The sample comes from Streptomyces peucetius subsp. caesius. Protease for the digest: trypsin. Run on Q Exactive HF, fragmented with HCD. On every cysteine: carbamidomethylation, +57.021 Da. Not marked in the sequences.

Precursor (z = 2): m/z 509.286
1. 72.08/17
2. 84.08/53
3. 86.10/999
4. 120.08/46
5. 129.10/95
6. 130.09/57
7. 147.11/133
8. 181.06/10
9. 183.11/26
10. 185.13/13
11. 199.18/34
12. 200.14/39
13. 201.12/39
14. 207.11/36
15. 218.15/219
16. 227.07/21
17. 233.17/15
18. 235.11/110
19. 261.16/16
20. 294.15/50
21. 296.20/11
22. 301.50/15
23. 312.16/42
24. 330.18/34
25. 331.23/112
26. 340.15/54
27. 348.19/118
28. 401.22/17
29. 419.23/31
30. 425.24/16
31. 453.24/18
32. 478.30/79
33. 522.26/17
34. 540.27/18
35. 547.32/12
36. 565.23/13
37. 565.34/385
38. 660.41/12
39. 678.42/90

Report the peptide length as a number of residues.
It has 9 residues.

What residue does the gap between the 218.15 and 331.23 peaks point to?
The distance between the peaks is 113.08, which fits the residue mass of leucine or isoleucine (L/I), 113.08.

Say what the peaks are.
- y1+, 147.11
- y2+, 218.15
- y3+, 331.23
- y4+, 478.30
- y5+, 565.34
- y6+, 678.42
- b2+, 227.07
- b3+, 340.15
- b4+, 453.24
- b5+, 540.27
- y1-H2O+, 129.10
- y1-NH3+, 130.09
- y2-H2O+, 200.14
- y2-NH3+, 201.12
- y5-H2O+, 547.32
- y6-H2O+, 660.41
- b5-H2O+, 522.26
- a3+, 312.16
- a4+, 425.24
- int(LA), 185.13
- int(SF-CO), 207.11
- int(FL-CO), 233.17
- int(SF), 235.11
- int(FL), 261.16
- int(LSF-H2O), 330.18
- int(LSF), 348.19
- int(SFLA), 419.23
- Imm-K-NH3, 84.08
- Imm-L/I, 86.10
- Imm-F, 120.08

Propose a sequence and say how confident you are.
[Gln->pyro-Glu]-QDLLSFLAK
Estimated confidence: near certain, 99%

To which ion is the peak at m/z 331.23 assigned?
The ion at m/z 331.23 is y3+, corresponding to the last 3 residues (LAK), charge 1+.